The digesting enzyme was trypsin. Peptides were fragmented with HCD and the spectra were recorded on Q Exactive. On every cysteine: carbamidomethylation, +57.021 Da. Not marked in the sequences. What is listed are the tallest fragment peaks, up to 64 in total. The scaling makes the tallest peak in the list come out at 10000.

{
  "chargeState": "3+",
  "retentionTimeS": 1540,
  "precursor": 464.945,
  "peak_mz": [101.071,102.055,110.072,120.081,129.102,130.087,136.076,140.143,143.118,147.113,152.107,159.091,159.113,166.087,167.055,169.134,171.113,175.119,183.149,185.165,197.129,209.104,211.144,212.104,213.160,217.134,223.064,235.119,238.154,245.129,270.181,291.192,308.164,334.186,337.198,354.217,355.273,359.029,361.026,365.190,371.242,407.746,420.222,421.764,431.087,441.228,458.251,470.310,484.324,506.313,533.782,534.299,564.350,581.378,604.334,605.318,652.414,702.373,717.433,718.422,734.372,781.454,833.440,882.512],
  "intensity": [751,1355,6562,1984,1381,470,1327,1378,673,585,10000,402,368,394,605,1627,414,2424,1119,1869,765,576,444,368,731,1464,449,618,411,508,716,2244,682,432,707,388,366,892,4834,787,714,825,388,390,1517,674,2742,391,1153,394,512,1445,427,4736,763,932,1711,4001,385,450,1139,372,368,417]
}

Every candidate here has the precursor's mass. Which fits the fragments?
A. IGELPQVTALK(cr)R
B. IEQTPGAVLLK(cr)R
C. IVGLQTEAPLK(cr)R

C fits best. Matched b and y ions: 4 for A, 3 for B and 10 for C.

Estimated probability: 99%
Fragment assignments:
581.378 → y4
175.119 → y1
291.192 → y4 2+
185.165 → a2
652.414 → y5
102.055 → immonium E
484.324 → y3
101.071 → immonium Q
213.160 → b2
270.181 → b3
371.242 → y2
564.350 → y4-NH3
882.512 → y7
354.217 → y2-NH3
781.454 → y6